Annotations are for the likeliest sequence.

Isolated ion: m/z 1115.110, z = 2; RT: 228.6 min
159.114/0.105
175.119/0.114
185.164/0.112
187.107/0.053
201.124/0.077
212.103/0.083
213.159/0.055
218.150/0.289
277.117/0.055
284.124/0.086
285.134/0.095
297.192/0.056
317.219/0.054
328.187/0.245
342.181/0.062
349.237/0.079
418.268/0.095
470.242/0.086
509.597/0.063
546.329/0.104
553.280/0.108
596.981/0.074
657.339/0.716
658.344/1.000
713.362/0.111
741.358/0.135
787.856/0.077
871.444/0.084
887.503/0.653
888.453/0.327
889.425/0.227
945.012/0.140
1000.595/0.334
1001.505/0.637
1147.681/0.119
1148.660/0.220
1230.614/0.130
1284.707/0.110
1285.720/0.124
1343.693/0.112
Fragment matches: y2-17 at 201.124, y2 at 218.150, y3 at 317.219, int VLD at 328.187, y4 at 418.268, int PMLQ at 470.242, y5 at 546.329, y8 at 887.503, y9 at 1000.595, y11 at 1284.707, y11 13C at 1285.720
Top candidate: NVKVLDFEHFLPMLQTVAK
Reliability: fairly confident, 90%
Modifications: none
Theoretical neutral mass: 2228.2027 Da
From protein: Myosin light polypeptide 6 (MYL6, P60660)
Neutral mass: 2228.205 Da

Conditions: Species sampled: Homo sapiens. Sample details: material: colon mucosa biopsy; clinical group: rheumatoid arthritis, gastrointestinal healthy; method: label-free LC-MS/MS, Q Exactive Plus, positive DDA. Fragmentation was carried out by HCD.